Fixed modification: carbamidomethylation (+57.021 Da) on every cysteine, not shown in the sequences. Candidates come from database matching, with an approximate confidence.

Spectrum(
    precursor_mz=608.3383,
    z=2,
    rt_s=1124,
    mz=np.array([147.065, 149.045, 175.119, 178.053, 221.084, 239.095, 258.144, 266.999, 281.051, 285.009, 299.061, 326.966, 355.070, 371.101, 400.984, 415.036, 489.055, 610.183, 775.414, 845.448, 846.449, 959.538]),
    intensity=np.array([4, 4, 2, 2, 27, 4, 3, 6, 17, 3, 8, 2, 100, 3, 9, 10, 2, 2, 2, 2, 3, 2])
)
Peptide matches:
1) SAPLAAFERPR isolated at M+1 (moderate)
Observed mass: 1214.662 Da (M+1 peak)
Fragment annotation: y7 (846.449) | y8 (959.538) | y6 (775.414) | y1 (175.119)

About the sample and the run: Conditions of this sample: material: biological traces on historical clothing; extract: SDS-PAGE single band, trypsin digest. Enzyme: trypsin. Instrument = Orbitrap Astral.